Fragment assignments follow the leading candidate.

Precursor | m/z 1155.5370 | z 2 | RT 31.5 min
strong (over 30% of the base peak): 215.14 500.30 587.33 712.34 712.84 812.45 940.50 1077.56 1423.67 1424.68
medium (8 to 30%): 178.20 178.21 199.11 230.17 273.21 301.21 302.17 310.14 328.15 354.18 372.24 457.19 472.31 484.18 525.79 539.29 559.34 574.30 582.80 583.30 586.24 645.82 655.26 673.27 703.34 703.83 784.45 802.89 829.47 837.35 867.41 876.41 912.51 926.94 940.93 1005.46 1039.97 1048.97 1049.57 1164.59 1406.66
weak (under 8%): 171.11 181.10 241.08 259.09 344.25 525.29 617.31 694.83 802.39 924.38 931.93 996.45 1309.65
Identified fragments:
215.14	y2 +PV
302.17	y3 +S
301.21	b1 +(tmt)-A
372.24	b2 +A
500.30	b3 +Q
587.33	b4 +S
812.45	b6 +PQ
940.50	b7 +Q
1077.56	b8 +H
1164.59	b9 +S
1423.67	b12 +SGD
712.34	b12^2
617.31	b10-H2O^2
645.82	b11-H2O^2
1406.66	b12-NH3
703.34	b12-H2O^2
703.83	b12-NH3^2
802.39	b14-H2O^2
996.45	b17-NH3^2
273.21	a1
344.25	a2
472.31	a3
559.34	a4
784.45	a6
912.51	a7
1049.57	a8
171.11	internal PT-CO
181.10	internal PT-H2O
199.11	internal PT
241.08	internal EE-H2O
259.09	internal EE
310.14	internal PTE-H2O
328.15	internal PTE
354.18	internal PQQ
457.19	internal PTEE
586.24	internal PTEEE
673.27	internal PTEEES
230.17	intact tag
712.84	b12^2 isotope
1424.68	b12 isotope
Shortlist: {"(tmt)-AAQSPQQHSSGDPTEEESPV": 0.99}
Mods: a TMT 6/10/11-plex tag on the N-terminus
Matched intensity: 76%
Bonds covered: 11 of 19
Measured neutral mass: 2309.059 Da
Order not fixed by the main ion series: P5-Q6, S10-D12, P13-E17, P19-V20

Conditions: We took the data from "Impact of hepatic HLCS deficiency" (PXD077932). The sample under study is from Mus musculus. Experimental condition: run type: fraction series; material: liver; genotype: Hlcs floxed; time: 24 h fasted; tmt mix: eGFP-injected control and iCre-injected Hlcs liver knockout; fraction: 18. The digesting enzyme was trypsin. The mass spectrometer used was Orbitrap Fusion Lumos, with HCD as the fragmentation method.